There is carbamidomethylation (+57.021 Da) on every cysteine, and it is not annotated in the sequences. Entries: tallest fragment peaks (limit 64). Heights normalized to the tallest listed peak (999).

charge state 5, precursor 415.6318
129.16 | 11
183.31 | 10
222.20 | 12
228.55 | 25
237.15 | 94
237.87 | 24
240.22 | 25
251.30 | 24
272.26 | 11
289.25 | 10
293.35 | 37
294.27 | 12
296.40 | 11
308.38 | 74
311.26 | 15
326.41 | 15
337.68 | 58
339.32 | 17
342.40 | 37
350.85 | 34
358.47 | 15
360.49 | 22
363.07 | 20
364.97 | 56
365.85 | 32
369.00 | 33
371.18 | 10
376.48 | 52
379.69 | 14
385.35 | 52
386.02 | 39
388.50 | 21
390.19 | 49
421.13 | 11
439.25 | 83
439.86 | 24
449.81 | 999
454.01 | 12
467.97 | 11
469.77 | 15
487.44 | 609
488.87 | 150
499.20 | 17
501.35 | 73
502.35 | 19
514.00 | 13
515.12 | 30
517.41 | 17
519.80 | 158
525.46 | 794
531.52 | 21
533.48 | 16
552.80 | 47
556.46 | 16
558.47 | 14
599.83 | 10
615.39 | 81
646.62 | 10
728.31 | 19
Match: KCLVNLIEKVASYGVKPR
Confidence: almost certain
Modified residues: only the fixed ones
Monoisotopic mass: 2073.1769 Da
Bond coverage: 5 of 17
Protein match: Complement factor B (CFB, P00751)
Residues: 291-308
Protein's organism: Homo sapiens
Marked peaks: b4 2+ at 251.30 | y8 2+ at 439.25 | y12 3+ at 449.81 | y13 3+ at 487.44 | y9 2+ at 488.87 | b4 at 501.35 | b4 isotope at 502.35 | y14 3+ at 525.46 | b5 at 615.39

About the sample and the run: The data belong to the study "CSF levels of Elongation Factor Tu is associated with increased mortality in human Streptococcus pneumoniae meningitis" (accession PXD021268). Sample origin: Homo sapiens. Protein cleavage by trypsin. These are CID spectra acquired on LTQ Orbitrap. MS2 resolution: low (0.5 m/z tolerance).